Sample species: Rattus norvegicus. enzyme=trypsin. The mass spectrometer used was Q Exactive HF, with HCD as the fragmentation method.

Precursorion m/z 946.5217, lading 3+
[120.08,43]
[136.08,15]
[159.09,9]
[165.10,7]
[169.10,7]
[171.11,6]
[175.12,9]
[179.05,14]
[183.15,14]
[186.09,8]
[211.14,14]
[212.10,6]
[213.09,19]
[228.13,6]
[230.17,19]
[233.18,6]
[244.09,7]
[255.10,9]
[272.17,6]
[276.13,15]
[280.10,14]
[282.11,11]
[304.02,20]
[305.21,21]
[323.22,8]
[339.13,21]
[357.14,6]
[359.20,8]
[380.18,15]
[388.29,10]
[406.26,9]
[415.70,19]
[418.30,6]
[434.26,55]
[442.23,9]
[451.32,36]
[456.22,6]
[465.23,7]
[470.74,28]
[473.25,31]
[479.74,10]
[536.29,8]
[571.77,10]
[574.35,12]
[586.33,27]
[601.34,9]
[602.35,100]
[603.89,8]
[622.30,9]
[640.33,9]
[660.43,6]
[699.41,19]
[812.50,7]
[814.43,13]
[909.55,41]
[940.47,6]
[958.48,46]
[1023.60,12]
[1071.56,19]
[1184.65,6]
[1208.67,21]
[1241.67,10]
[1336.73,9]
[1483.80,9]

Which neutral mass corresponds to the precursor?
Mass (neutral) 2836.543 Da, computed as (m/z − 1.00728) × 3.

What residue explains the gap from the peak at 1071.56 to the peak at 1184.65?
Measured gap 113.09 versus residue mass 113.08: a match to leucine or isoleucine (L/I).

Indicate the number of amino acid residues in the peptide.
Residue count: 24.

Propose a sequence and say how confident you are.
{"[TMTpro]-EPAPDSGLLGLFQGQNPLLLNSRP": 0.99}

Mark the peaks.
602.35 = b3 | 434.26 = b1 | 958.48 = b7 | 120.08 = F immonium | 909.55 = y8 | 473.25 = y4 | 586.33 = y5 | 305.21 = intact tag | 1208.67 = y11 | 213.09 = int(PD) | 699.41 = y6 | 1071.56 = b8 | 276.13 = int(FQ) | 183.15 = int(PL-CO) | 211.14 = int(PL) | 814.43 = b5 | 574.35 = a3 | 1023.60 = y9 | 1241.67 = b10 | 1336.73 = y12 | 1483.80 = y13 | 406.26 = a1 | 186.09 = int(QG) | 359.20 = y3 | 169.10 = int(PA) | 812.50 = y7 | 171.11 = int(GL) | 940.47 = b7-H2O | 272.17 = y2 | 1184.65 = b9 | 357.14 = int(PDSG) | 228.13 = int(LN) | 212.10 = int(NP) | 456.22 = y4-NH3

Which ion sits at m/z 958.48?
m/z 958.48 is due to b7, that is, the first 7 residues (EPAPDSG), charge 1+.

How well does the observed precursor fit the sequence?
Compared with the calculated m/z (946.5209), the error amounts to +0.9 ppm.